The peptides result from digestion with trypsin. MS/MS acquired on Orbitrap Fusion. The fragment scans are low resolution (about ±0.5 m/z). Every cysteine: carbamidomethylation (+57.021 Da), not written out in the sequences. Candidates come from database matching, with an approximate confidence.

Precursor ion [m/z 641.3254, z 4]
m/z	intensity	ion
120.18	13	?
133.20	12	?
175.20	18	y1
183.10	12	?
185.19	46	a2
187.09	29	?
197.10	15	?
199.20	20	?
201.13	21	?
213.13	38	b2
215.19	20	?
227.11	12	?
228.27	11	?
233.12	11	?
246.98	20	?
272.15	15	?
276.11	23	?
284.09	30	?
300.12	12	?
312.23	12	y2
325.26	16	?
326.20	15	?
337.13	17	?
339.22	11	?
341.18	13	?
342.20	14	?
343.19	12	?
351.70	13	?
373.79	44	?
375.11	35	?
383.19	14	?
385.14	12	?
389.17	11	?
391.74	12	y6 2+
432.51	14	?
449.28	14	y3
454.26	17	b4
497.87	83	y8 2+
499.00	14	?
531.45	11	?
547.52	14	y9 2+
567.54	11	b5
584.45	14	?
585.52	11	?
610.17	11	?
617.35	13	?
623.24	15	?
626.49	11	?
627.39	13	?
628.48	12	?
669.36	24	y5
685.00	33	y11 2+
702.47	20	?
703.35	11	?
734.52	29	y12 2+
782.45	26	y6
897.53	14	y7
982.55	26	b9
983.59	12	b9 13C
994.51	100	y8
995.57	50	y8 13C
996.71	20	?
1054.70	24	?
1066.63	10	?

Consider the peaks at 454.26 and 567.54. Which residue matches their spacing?
The spacing of 113.28 matches leucine or isoleucine (L/I), whose residue mass is 113.08.

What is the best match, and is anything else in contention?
{"IVLQLDGENIVDCVPDIGYHHR": "secure"}

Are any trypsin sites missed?
Zero.